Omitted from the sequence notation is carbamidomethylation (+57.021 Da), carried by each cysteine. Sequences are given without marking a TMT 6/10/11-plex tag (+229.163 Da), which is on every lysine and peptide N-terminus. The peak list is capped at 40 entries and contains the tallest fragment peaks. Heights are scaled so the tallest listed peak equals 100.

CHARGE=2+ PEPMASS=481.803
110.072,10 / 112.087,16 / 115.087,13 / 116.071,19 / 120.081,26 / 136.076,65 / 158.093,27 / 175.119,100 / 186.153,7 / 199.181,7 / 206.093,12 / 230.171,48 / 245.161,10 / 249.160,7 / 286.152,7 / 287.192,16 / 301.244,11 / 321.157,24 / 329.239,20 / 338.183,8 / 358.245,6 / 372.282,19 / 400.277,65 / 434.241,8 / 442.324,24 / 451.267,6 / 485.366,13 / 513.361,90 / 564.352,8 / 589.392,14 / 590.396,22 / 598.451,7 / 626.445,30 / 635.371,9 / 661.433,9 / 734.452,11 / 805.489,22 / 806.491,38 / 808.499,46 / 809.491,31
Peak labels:
| m/z | ion |
|---|---|
| 112.087 | immonium R-NH3 |
| 120.081 | immonium F |
| 158.093 | y1-NH3 |
| 175.119 | y1 |
| 230.171 | intact tag |
| 301.244 | a1 |
| 329.239 | b1 |
| 372.282 | a2 |
| 400.277 | b2 |
Candidates:
* VAFGIAR - 80%

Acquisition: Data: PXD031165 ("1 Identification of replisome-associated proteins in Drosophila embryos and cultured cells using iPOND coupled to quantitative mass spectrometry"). The sample is from Drosophila melanogaster. The sample: extract: iPOND streptavidin pull-down of EdU-labelled nascent chromatin; multiplexed conditions: EdU pulse and thymidine chase replicates. Protein digestion was performed with trypsin. Ions fragmented via HCD.